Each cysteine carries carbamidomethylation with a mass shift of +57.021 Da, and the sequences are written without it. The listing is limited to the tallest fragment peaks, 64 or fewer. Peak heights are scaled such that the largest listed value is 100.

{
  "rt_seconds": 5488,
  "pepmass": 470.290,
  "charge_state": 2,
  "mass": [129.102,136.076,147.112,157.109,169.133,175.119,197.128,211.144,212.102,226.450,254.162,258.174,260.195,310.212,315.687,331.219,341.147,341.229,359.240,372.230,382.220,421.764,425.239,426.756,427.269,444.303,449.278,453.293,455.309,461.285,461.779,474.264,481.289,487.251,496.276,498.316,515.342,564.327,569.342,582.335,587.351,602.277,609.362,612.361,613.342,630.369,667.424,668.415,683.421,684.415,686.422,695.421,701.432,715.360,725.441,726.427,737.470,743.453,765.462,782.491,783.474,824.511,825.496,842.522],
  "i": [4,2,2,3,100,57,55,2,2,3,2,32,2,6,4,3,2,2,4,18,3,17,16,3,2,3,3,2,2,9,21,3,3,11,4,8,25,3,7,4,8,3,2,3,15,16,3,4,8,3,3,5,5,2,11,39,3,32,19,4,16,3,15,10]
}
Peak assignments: y1+ at 175.119 | y2+ at 331.219 | y3+ at 444.303 | y4+ at 515.342 | y4++ at 258.174 | y5+ at 630.369 | y5++ at 315.687 | y6+ at 743.453 | y6++ at 372.230 | y7+ at 842.522 | y7++ at 421.764 | b2+ at 197.128 | b3+ at 310.212 | b4+ at 425.239 | b5+ at 496.276 | b6+ at 609.362 | b7+ at 765.462 | y1-H2O+ at 157.109 | y4-NH3+ at 498.316 | y5-H2O+ at 612.361 | y5-NH3+ at 613.342 | y6-H2O+ at 725.441 | y6-NH3+ at 726.427 | y7-H2O+ at 824.511 | y7-NH3+ at 825.496 | a2+ at 169.133 | a7+ at 737.470 | precursor-H2O++ at 461.285 | precursor-NH3++ at 461.779 | internal AIR at 341.229
Suggested sequence: PVLDAIRR [99%]
PTMs: none | Molecular formula: C41H74N14O11 | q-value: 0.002 | Organism: Homo sapiens | Measured neutral mass: 938.565 Da | Order taken from the database: none

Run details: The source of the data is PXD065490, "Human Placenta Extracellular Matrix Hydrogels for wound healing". The sample originates from Homo sapiens. Experimental condition: material: decellularized placental extracellular matrix. The enzyme used for digestion was trypsin. Data acquired on Orbitrap Exploris 480.